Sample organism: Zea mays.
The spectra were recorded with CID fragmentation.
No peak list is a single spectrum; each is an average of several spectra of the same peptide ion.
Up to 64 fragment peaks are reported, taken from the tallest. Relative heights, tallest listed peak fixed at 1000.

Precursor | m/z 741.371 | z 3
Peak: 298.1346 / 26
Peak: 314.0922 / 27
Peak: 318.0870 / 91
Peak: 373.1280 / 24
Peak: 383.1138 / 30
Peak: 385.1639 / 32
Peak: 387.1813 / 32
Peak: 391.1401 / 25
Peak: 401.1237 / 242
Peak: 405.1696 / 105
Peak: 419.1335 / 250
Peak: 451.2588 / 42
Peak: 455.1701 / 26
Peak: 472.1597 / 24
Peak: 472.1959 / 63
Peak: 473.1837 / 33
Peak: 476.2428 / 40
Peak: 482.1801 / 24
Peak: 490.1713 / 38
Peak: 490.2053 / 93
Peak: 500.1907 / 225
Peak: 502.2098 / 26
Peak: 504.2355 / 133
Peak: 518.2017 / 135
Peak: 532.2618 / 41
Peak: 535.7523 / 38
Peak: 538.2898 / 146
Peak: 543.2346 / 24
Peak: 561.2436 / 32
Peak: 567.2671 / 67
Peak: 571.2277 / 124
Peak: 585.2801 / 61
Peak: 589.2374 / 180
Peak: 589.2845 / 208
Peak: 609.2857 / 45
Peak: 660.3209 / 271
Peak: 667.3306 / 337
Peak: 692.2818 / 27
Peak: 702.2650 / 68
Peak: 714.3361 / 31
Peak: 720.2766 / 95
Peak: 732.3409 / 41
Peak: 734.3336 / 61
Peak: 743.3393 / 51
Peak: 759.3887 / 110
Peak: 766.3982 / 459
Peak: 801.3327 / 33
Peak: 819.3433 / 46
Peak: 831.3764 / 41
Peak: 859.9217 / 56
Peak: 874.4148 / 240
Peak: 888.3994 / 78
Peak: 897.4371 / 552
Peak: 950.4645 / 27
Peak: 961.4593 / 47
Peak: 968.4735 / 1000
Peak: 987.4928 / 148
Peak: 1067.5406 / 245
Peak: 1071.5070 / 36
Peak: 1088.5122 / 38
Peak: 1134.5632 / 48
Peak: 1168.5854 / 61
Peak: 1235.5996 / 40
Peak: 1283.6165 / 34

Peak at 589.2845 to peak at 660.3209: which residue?
The gap comes to 71.0364. The residue that fits is alanine (A), residue mass 71.0371.

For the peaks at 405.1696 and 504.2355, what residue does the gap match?
Difference 99.0659, in line with valine (V) (residue mass 99.0684).

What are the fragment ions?
532.26 = y5, 589.28 = y6, 660.32 = y7, 759.39 = y8, 874.41 = y9, 1134.56 = y11, 859.92 = y17^2, 405.17 = b3, 504.24 = b4, 831.38 = b7, 888.40 = b8, 1088.51 = b10, 476.24 = a4, 385.16 = internal PETG, 387.18 = internal ETGV, 585.28 = internal PETGVT

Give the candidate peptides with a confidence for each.
FQEVPETGVTFLDVAGADQAK
Match probability: 0.99
Other possibilities: none found

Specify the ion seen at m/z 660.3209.
m/z 660.3209 corresponds to y7, i.e. the last 7 residues (AGADQAK), charge 1+.

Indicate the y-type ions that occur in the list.
y5, y6, y7, y8, y9, y11 and y17.